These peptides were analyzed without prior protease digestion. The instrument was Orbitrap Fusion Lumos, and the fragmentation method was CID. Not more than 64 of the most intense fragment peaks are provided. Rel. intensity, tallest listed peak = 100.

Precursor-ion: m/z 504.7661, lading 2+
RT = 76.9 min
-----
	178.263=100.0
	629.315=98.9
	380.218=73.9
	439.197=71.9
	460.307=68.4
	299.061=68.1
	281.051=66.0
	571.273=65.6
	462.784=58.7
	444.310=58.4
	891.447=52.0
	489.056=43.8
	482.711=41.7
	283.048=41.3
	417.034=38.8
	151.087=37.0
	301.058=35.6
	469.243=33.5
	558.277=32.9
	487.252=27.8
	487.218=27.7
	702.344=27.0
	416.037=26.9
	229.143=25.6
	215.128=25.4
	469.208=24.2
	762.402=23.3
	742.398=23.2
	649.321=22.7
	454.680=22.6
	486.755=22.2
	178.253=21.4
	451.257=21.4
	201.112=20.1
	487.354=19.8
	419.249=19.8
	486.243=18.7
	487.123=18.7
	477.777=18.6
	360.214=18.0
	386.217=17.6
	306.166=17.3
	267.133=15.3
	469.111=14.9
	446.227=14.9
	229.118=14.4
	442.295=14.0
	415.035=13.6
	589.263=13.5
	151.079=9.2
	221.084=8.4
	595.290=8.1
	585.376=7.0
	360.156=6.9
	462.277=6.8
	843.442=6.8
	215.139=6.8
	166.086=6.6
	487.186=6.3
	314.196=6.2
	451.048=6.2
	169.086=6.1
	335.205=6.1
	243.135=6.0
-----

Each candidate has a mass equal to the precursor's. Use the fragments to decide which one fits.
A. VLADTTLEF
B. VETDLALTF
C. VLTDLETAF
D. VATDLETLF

Final answer: B, VETDLALTF. Matched b and y ions per candidate: 2 for A, 9 for B, 2 for C and 4 for D.

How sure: confident, 99%
Peak annotations:
* 166.086 = y1
* 229.118 = b2
* 267.133 = y2
* 380.218 = y3
* 451.257 = y4
* 558.277 = b5
* 629.315 = b6
* 742.398 = b7
* 762.402 = y7-H2O
* 843.442 = b8
* 891.447 = y8-H2O